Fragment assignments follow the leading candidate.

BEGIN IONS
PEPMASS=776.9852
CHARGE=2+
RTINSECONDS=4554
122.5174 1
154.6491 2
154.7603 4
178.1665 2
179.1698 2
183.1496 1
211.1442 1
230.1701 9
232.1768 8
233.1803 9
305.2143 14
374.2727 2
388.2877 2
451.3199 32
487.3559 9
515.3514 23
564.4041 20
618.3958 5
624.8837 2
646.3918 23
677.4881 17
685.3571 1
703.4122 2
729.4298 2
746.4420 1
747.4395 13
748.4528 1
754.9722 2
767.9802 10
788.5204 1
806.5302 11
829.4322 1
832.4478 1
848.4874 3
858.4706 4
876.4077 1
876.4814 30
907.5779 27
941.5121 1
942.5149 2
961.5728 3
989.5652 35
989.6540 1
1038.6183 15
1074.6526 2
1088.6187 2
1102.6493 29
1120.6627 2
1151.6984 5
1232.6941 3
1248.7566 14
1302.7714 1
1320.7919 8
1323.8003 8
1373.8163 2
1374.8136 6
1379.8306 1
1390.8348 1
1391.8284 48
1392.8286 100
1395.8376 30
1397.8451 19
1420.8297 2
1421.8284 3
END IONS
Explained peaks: 305.2143 [whole tag], 374.2727 [a1], 451.3199 [y1], 487.3559 [a2], 515.3514 [b2], 564.4041 [y2], 618.3958 [a3], 646.3918 [b3], 677.4881 [y3], 729.4298 [b4-18], 747.4395 [b4], 767.9802 [precursor-18^2], 788.5204 [y4-18], 806.5302 [y4], 848.4874 [a5], 858.4706 [b5-18], 876.4814 [b5], 907.5779 [y5], 961.5728 [a6], 989.5652 [b6], 1038.6183 [y6], 1074.6526 [a7], 1102.6493 [b7], 1151.6984 [y7]
Ranking:
#1 (+304.21)-PLMTELLK(+304.21), 99%
Molecular formula: C59[13C]14H127N11[15N]4O18S
Calculated monoisotopic mass: 1551.9555 Da
Error: +0.2 ppm
Matched intensity: 52%
Bond coverage: 7 of 7
Neutral mass: 1551.956 Da

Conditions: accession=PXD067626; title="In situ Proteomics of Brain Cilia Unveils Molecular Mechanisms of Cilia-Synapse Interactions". The sample originates from Mus musculus. Conditions of this sample: extract: streptavidin-enriched biotinylated proteins; fraction: fraction 9. The protease here was trypsin. The spectra were recorded with HCD fragmentation.